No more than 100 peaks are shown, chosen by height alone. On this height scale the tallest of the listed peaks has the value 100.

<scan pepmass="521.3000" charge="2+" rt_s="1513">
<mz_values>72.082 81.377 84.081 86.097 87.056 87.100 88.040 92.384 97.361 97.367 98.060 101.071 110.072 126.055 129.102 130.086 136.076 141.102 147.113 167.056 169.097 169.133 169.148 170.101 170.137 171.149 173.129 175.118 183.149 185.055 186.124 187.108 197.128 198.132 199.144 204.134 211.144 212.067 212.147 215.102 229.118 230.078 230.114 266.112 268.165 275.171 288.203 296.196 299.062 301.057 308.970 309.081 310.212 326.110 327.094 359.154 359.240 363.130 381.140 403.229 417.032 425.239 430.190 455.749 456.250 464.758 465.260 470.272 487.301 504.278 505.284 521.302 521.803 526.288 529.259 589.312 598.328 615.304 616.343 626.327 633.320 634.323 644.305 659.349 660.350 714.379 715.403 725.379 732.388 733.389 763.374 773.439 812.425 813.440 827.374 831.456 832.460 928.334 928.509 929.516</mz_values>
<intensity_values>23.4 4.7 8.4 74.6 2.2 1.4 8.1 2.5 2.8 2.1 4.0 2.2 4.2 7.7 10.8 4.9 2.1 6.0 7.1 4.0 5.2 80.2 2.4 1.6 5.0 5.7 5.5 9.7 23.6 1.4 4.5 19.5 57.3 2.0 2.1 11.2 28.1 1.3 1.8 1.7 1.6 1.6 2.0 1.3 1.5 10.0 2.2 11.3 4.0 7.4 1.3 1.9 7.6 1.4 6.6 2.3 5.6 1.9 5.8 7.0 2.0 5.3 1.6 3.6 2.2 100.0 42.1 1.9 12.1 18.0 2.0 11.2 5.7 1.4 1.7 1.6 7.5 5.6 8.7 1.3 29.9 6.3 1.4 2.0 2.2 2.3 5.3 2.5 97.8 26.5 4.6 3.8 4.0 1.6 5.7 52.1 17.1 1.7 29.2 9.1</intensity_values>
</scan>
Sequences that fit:
- IPVVETQAGK, probability 0.99
Precursor mass error: -1.1 ppm | Matched intensity: 82% | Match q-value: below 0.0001 | Protein match: 3D-(3,5/4)-trihydroxycyclohexane-1,2-dione hydrolase (Pden_1675, A1B2M8) | Location: 256-265
Peaks accounted for: 72.082 (imm(V)); 84.081 (imm(K-NH3)); 86.097 (imm(L/I)); 87.100 (imm(L/I) 13C); 101.071 (imm(Q)); 129.102 (y1-H2O); 130.086 (y1-NH3); 147.113 (y1); 169.133 (int(PV-CO)); 170.137 (int(PV-CO) 13C); 171.149 (int(VV-CO)); 183.149 (a2); 186.124 (y2-H2O); 187.108 (y2-NH3); 197.128 (int(PV)); 198.132 (int(PV) 13C); 199.144 (int(VV)); 204.134 (y2); 211.144 (b2); 212.147 (b2 13C); 229.118 (int(VE)); 230.114 (int(TQ)); 275.171 (y3); 296.196 (int(PVV)); 310.212 (b3); 359.154 (int(ETQ)); 403.229 (y4); 425.239 (int(PVVE)); 430.190 (int(ETQA)); 455.749 (y9-H2O^2+); 456.250 (y9-H2O^2+ 13C); 464.758 (y9^2+); 465.260 (y9^2+ 13C); 504.278 (y5); 505.284 (y5 13C); 521.302 (parent^2+); 521.803 (parent^2+ 13C); 526.288 (int(PVVET)); 615.304 (y6-H2O); 633.320 (y6); 634.323 (y6 13C); 714.379 (y7-H2O); 732.388 (y7); 733.389 (y7 13C); 813.440 (y8-H2O); 831.456 (y8); 832.460 (y8 13C); 928.509 (y9); 929.516 (y9 13C)

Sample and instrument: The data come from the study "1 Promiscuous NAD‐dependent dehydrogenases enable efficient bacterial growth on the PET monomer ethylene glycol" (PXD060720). In terms of species, the sample is from Paracoccus denitrificans SD1. Recorded for this sample: material: cells. Cleavage enzyme: trypsin. Mass spectrometer: Orbitrap Exploris 480. Fragmentation method: HCD.